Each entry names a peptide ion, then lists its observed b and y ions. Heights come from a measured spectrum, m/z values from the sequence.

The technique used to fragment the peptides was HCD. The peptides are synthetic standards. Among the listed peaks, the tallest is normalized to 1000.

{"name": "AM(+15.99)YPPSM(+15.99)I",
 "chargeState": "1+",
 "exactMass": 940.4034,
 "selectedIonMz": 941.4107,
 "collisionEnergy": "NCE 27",
 "ms2": [[810.3161,60,"b7"],[723.3382,220,"y6"],[560.2748,1000,"y5"],[479.1959,20,"b4"],[463.2221,40,"y4"],[382.1431,30,"b3"],[219.0798,40,"b2"]]}

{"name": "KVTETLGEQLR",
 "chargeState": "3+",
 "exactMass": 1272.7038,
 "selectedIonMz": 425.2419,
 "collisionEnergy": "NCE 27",
 "ms2": [[729.4141,30,"b7"],[715.4097,60,"y6"],[672.3926,40,"b6"],[602.3256,1000,"y5"],[559.3086,360,"b5"],[545.3042,150,"y4"],[458.2609,70,"b4"],[416.2616,250,"y3"],[358.2085,20,"y6++"],[329.2183,30,"b3"],[301.6665,20,"y5++"],[288.2030,70,"y2"],[280.1579,10,"b5++"],[228.1707,10,"b2"],[175.1190,80,"y1"]]}

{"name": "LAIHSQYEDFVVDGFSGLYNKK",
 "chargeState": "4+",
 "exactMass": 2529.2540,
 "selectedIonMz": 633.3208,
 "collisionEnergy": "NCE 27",
 "ms2": [[1303.6317,40,"b11"],[1227.6368,100,"y11"],[1204.5634,170,"b10"],[1128.5684,210,"y10"],[1057.4949,310,"b9"],[1048.5022,70,"y18++"],[1013.5414,140,"y9"],[956.5200,50,"y8"],[942.4680,70,"b8"],[940.9569,40,"y16++"],[859.4252,130,"y15++"],[813.4254,230,"b7"],[809.4516,220,"y7"],[806.3973,130,"y21+++"],[795.3901,490,"b21+++"],[794.9039,490,"y14++"],[782.7182,100,"y20+++"],[745.0235,50,"y19+++"],[737.3904,250,"y13++"],[722.4196,120,"y6"],[663.8563,510,"y12++"],[652.3195,20,"b11++"],[650.3621,180,"b6"],[614.3220,1000,"y11++"],[602.7853,90,"b10++"],[564.7878,360,"y10++"],[552.3140,70,"y4"],[529.2511,220,"b9++"],[522.3035,30,"b5"],[507.2744,230,"y9++"],[491.9294,20,"y13+++"],[478.7636,20,"y8++"],[471.7376,40,"b8++"],[442.9066,20,"y12+++"],[435.2714,50,"b4"],[407.2163,40,"b7++"],[405.2294,40,"y7++"],[389.2507,30,"y3"],[325.6847,30,"b6++"],[275.2078,20,"y2"],[185.1284,110,"b2"],[147.1128,60,"y1"]]}

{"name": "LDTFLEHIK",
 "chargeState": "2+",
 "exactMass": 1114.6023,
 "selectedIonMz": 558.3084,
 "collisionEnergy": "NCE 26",
 "ms2": [[1002.5255,530,"y8"],[969.5040,310,"b8"],[887.4985,860,"y7"],[856.4199,210,"b7"],[786.4509,490,"y6"],[719.3610,50,"b6"],[639.3824,510,"y5"],[590.3184,30,"b5"],[526.2984,240,"y4"],[501.7664,460,"y8++"],[477.2344,50,"b4"],[444.2529,1000,"y7++"],[397.2558,220,"y3"],[393.7291,40,"y6++"],[330.1660,210,"b3"],[260.1969,170,"y2"],[229.1183,630,"b2"],[147.1128,500,"y1"]]}

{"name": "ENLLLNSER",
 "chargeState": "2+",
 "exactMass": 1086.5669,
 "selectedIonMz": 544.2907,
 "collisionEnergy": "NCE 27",
 "ms2": [[844.4887,170,"y7"],[731.4046,470,"y6"],[618.3206,1000,"y5"],[583.3450,10,"b5"],[505.2365,620,"y4"],[470.2609,70,"b4"],[422.7480,40,"y7++"],[391.1936,130,"y3"],[366.2060,30,"y6++"],[357.1768,300,"b3"],[304.1616,30,"y2"],[244.0928,380,"b2"],[175.1190,40,"y1"]]}

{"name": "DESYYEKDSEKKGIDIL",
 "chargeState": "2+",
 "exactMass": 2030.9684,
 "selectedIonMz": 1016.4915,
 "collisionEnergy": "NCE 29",
 "ms2": [[1374.7474,91,"y12"],[1246.4746,91,"b10"],[1245.7048,136,"y11"],[1117.6100,136,"y10"],[1030.4000,182,"b8"],[1002.5830,136,"y9"],[958.9780,136,"y16++"],[950.9442,1000,"b16++"],[894.4022,955,"b15++"],[850.9407,91,"y14++"],[836.8887,455,"b14++"],[787.2781,91,"b6"],[786.5084,136,"y7"],[780.3466,91,"b13++"],[769.4091,136,"y13++"],[751.8359,91,"b12++"],[658.4134,182,"y6"],[658.2355,91,"b5"],[495.1722,91,"b4"],[332.1089,273,"b3"],[245.0768,182,"b2"]]}

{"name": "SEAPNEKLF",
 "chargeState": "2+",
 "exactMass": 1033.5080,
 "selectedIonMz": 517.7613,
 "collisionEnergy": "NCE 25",
 "ms2": [[869.4363,250,"b8"],[818.4407,570,"y7"],[756.3522,70,"b7"],[747.4036,1000,"y6"],[650.3508,80,"y5"],[628.2573,30,"b6"],[536.3079,30,"y4"],[499.2147,10,"b5"],[435.2218,40,"b8++"],[409.7240,560,"y7++"],[407.2653,50,"y3"],[378.6798,10,"b7++"],[374.2054,530,"y6++"],[288.1190,460,"b3"],[279.1703,50,"y2"],[217.0819,970,"b2"],[166.0863,260,"y1"]]}

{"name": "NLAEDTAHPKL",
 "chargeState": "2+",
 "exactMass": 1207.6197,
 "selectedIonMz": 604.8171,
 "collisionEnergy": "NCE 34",
 "ms2": [[1094.5841,30,"y10"],[981.5000,1000,"y9"],[910.4629,450,"y8"],[852.3846,40,"b8"],[781.4203,260,"y7"],[666.3933,130,"y6"],[565.3456,60,"y5"],[547.7957,60,"y10++"],[494.3085,110,"y4"],[491.2536,70,"y9++"],[428.2140,30,"b4"],[357.2496,410,"y3"],[299.1714,230,"b3"],[260.1969,60,"y2"],[228.1343,690,"b2"],[132.1019,40,"y1"]]}

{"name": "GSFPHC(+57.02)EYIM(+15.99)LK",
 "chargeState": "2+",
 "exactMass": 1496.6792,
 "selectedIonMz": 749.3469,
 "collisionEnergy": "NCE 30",
 "ms2": [[1351.5809,20,"b11"],[1238.4969,80,"b10"],[1206.5646,190,"y9"],[1109.5118,140,"y8"],[1091.4615,140,"b9"],[978.3774,80,"b8"],[972.4529,260,"y7"],[812.4222,30,"y6"],[720.8361,40,"y11++"],[686.2715,30,"b6"],[683.3796,30,"y5"],[677.3201,120,"y10++"],[603.7859,1000,"y9++"],[555.2595,330,"y8++"],[526.2408,80,"b5"],[407.2323,100,"y3"],[260.1969,120,"y2"],[147.1128,160,"y1"]]}

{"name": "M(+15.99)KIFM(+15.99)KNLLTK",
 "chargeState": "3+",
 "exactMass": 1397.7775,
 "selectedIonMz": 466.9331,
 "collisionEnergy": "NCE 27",
 "ms2": [[716.4665,182,"y6"],[683.3255,91,"b5"],[626.3783,182,"y10++"],[588.3715,636,"y5"],[576.3194,182,"b9++"],[562.3308,1000,"y9++"],[536.2901,182,"b4"],[519.7773,273,"b8++"],[505.7888,636,"y8++"],[474.3286,364,"y4"],[463.2354,273,"b7++"],[432.2546,273,"y7++"],[406.2139,91,"b6++"],[389.2217,273,"b3"],[361.2445,364,"y3"],[358.7369,182,"y6++"],[276.1376,364,"b2"],[248.1605,727,"y2"],[147.1128,727,"y1"]]}

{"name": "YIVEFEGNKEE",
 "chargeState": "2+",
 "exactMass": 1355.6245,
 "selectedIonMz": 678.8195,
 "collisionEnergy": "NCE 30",
 "ms2": [[1209.5786,20,"b10"],[1193.5685,30,"y10"],[1080.4844,480,"y9"],[981.4160,260,"y8"],[852.3734,350,"y7"],[781.3767,10,"b6"],[705.3050,220,"y6"],[652.3341,20,"b5"],[576.2624,280,"y5"],[540.7458,20,"y9++"],[519.2409,50,"y4"],[505.2657,70,"b4"],[426.6903,30,"y7++"],[405.1980,130,"y3"],[376.2231,130,"b3"],[277.1547,1000,"b2"],[148.0604,150,"y1"]]}

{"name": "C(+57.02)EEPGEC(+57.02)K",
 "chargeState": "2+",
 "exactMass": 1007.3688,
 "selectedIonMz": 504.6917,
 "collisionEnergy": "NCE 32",
 "ms2": [[848.3455,40,"y7"],[719.3029,210,"y6"],[590.2603,1000,"y5"],[493.2075,160,"y4"],[419.1231,230,"b3"],[307.1435,310,"y2"],[295.6338,80,"y5++"],[290.0805,460,"b2"],[147.1128,100,"y1"]]}

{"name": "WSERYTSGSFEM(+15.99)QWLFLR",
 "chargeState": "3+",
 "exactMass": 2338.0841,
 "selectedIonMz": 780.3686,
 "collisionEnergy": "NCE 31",
 "ms2": [[1477.6052,20,"b12"],[1330.5698,210,"b11"],[1201.5272,250,"b10"],[1138.5714,150,"y8"],[1077.0096,40,"y17++"],[1054.4589,380,"b9"],[1026.4514,80,"b16++"],[1009.5288,300,"y7"],[967.4268,190,"b8"],[910.4053,110,"b7"],[896.3752,30,"b14++"],[862.4934,630,"y6"],[823.3734,120,"b6"],[803.3356,30,"b13++"],[739.3063,30,"b12++"],[734.4348,940,"y5"],[722.3256,30,"b5"],[665.7886,40,"b11++"],[559.2623,40,"b4"],[548.3555,1000,"y4"],[527.7331,30,"b9++"],[505.2680,30,"y7++"],[484.2170,20,"b8++"],[435.2714,950,"y3"],[288.2030,390,"y2"],[274.1186,40,"b2"],[175.1190,470,"y1"]]}